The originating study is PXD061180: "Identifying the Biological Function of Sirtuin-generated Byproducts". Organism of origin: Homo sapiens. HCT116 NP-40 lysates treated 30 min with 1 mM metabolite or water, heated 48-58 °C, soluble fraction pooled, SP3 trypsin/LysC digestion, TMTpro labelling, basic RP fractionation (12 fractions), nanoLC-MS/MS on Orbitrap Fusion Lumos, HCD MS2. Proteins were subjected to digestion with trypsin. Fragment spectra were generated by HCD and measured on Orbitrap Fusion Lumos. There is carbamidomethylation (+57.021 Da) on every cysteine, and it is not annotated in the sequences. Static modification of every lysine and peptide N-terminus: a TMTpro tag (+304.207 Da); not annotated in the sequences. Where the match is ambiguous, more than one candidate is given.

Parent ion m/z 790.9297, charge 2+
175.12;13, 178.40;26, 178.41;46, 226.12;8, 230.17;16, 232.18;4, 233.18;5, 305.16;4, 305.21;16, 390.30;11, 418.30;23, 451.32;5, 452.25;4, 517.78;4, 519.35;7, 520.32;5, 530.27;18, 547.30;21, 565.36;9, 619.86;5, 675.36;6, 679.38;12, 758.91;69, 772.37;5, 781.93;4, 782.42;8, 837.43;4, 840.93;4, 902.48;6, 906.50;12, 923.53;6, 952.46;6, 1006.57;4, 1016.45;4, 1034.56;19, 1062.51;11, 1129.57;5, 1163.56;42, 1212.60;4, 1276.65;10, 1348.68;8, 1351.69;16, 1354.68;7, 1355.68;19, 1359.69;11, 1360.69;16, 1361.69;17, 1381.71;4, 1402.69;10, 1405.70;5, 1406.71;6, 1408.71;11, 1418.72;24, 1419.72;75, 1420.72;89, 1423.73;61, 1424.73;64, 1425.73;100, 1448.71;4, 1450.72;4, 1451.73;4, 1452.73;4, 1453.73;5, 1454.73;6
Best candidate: LTCINQPQFR 99%
Precursor mass error: -1.1 ppm
Bonds covered: 6 of 9
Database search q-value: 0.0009
Protein: Elongation factor 1-gamma (EEF1G, P26641)
Residues: 192-201
Precursor neutral mass: 1579.845 Da
Annotation:
175.12;13 (y(1)), 178.40;26 (none), 178.41;46 (none), 226.12;8 (none), 230.17;16 (none), 232.18;4 (none), 233.18;5 (none), 305.16;4 (y(2)-NH3), 305.21;16 (intact tag), 390.30;11 (a(1)), 418.30;23 (b(1)), 451.32;5 (none), 452.25;4 (none), 517.78;4 (none), 519.35;7 (b(2)), 520.32;5 (none), 530.27;18 (y(4)-NH3), 547.30;21 (y(4)), 565.36;9 (none), 619.86;5 (none), 675.36;6 (y(5)), 679.38;12 (b(3)), 758.91;69 (none), 772.37;5 (y(6)-NH3), 781.93;4 (prec-H2O^2+), 782.42;8 (prec-NH3^2+), 837.43;4 (none), 840.93;4 (none), 902.48;6 (y(7)), 906.50;12 (b(5)), 923.53;6 (none), 952.46;6 (none), 1006.57;4 (a(6)), 1016.45;4 (none), 1034.56;19 (b(6)), 1062.51;11 (y(8)), 1129.57;5 (none), 1163.56;42 (y(9)), 1212.60;4 (none), 1276.65;10 (none), 1348.68;8 (none), 1351.69;16 (none), 1354.68;7 (none), 1355.68;19 (none), 1359.69;11 (none), 1360.69;16 (none), 1361.69;17 (none), 1381.71;4 (none), 1402.69;10 (none), 1405.70;5 (none), 1406.71;6 (none), 1408.71;11 (none), 1418.72;24 (none), 1419.72;75 (none), 1420.72;89 (none), 1423.73;61 (none), 1424.73;64 (none), 1425.73;100 (none), 1448.71;4 (none), 1450.72;4 (none), 1451.73;4 (none), 1452.73;4 (none), 1453.73;5 (none), 1454.73;6 (none)